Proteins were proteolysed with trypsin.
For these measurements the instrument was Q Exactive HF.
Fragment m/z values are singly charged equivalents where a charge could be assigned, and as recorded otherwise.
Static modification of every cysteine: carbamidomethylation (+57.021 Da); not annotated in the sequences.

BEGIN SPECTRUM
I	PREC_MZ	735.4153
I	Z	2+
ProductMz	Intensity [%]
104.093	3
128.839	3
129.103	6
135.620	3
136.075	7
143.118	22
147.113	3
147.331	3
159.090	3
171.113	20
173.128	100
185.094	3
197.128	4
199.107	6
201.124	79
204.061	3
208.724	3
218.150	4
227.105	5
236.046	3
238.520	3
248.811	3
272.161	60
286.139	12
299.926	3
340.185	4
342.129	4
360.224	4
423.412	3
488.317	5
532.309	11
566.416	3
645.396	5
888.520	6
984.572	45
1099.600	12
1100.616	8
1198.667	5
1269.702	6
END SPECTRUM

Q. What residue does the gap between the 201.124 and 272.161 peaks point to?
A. Peak-to-peak difference 71.037; matches alanine (A), residue mass 71.037.

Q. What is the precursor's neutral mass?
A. 1468.816 Da, the result of (m/z minus 1.00728) times 2.

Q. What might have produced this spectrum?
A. TVAVDPELITAAAAK (prob. 0.99)

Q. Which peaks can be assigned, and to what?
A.
147.113 y(1)
218.150 y(2)
360.224 y(4)
532.309 y(6)
645.396 y(7)
984.572 y(10)
1099.600 y(11)
1198.667 y(12)
1269.702 y(13)
201.124 b(2)
272.161 b(3)
129.103 y(1)-H2O
173.128 a(2)
143.118 internal VA-CO
171.113 internal VA
199.107 internal PE-CO
227.105 internal PE
286.139 internal AVD
340.185 internal PEL
342.129 internal DPE

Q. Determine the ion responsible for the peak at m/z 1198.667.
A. It is y(12) at m/z 1198.667: the last 12 residues (VDPELITAAAAK), charge 1+.

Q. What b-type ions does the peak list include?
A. b2 and b3.